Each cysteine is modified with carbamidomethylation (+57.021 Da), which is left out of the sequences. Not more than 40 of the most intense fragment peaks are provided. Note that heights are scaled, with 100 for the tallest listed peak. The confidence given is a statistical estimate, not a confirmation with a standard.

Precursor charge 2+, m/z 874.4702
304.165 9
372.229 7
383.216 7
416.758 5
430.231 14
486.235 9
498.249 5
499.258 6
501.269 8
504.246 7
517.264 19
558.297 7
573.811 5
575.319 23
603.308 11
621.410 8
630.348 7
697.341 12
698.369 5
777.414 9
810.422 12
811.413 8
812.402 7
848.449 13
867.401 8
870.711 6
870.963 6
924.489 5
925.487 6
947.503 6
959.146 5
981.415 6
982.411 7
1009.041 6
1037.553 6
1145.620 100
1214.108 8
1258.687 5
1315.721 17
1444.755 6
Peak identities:
- 304.165: b3+
- 430.231: y4+
- 499.258: y5-H2O+
- 517.264: y5+
- 575.319: a6+
- 603.308: b6+
- 630.348: y6+
- 777.414: y7+
- 848.449: y8+
- 947.503: y9+
- 1145.620: y11+
- 1258.687: y12+
- 1315.721: y13+
- 1444.755: y14+
Proposed sequence: FGVEGLPTVAFISPEGK
Estimated confidence: almost certain, 99%
Elemental formula: C82H126N18O24 | Precursor mass error: +3.8 ppm | Cleavages seen: 10 of 16 | Observed mass: 1746.926 Da | Order not fixed by the main ion series: F1-V3, P7-T8, P14-K17

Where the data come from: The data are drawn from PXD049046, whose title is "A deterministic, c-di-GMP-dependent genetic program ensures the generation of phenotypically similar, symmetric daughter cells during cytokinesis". Derived from Myxococcus xanthus. Proteolysis: trypsin. Fragment spectra were generated by HCD and measured on Orbitrap Exploris 480.